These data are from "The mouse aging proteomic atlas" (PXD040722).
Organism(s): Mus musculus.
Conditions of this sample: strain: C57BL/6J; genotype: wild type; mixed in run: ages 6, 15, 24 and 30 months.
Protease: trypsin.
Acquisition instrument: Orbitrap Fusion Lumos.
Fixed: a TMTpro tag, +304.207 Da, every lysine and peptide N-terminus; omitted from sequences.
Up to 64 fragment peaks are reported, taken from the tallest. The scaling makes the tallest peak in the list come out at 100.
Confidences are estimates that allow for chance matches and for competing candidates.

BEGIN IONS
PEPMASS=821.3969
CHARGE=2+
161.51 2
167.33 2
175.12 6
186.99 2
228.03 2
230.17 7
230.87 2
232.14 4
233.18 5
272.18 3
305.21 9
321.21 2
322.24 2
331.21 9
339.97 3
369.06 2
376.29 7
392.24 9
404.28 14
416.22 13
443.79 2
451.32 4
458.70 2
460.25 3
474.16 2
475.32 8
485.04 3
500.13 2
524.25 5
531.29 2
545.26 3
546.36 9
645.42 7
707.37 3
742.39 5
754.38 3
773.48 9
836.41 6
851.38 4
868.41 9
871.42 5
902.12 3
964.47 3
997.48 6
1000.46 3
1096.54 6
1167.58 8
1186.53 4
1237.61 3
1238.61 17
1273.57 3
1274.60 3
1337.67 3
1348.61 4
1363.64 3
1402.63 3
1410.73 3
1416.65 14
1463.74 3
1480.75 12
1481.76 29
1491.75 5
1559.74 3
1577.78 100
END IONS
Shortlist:
1) SWEEQM(ox)AEVGR [90%]
PTMs: oxidation on M6 | Monoisotopic mass: 1640.7789 Da | Explained intensity: 15% | Bond coverage: 9 of 10 | Species: Mus musculus
Matched peaks: y1 = 175.12, y2 = 232.14, intact tag = 305.21, y3 = 331.21, b1 = 392.24, y4 = 460.25, y5 = 531.29, b3 = 707.37, y7-CH4SO = 742.39, b4 = 836.41, y8-CH4SO = 871.42, b5 = 964.47, y9-CH4SO = 1000.46